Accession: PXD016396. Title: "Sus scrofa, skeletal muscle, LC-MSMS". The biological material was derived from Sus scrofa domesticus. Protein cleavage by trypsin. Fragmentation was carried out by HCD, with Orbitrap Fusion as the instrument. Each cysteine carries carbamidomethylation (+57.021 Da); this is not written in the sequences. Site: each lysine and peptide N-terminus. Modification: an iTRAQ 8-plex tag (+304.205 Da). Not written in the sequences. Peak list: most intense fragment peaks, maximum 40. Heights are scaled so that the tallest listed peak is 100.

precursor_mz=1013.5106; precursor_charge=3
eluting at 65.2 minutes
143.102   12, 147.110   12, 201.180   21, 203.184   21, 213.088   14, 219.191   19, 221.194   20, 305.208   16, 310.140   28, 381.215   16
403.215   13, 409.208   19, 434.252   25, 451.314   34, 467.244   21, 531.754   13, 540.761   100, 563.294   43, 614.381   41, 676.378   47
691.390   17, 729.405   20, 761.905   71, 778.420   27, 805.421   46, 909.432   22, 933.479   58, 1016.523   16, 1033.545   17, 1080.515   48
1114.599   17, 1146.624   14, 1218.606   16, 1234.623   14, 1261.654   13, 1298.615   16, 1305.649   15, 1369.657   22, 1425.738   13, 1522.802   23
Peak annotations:
451.31 → y1
614.38 → y2
729.41 → y3
1114.60 → y7
1425.74 → y10
1522.80 → y11
761.91 → y11++
434.25 → b1
563.29 → b2
676.38 → b3
805.42 → b4
933.48 → b5
1080.52 → b6
1298.62 → b8
1369.66 → b9
1234.62 → b8-CH4SO
1305.65 → b9-CH4SO
213.09 → internal-PD
310.14 → internal-PPD
409.21 → internal-PPDV
ID: EEIEQM(+15.99)FAAFPPDVTGNLDYK
Certainty: confident, 99%
Could also be: none
Formula: C123[13C]14H208N30[15N]2O43S
Theoretical neutral mass: 3037.5204 Da
Share of listed intensity explained: 59%
Bonds covered: 14 of 20
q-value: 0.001
Order not fixed by the main ion series: F7-A8, P12-V14, T15-L18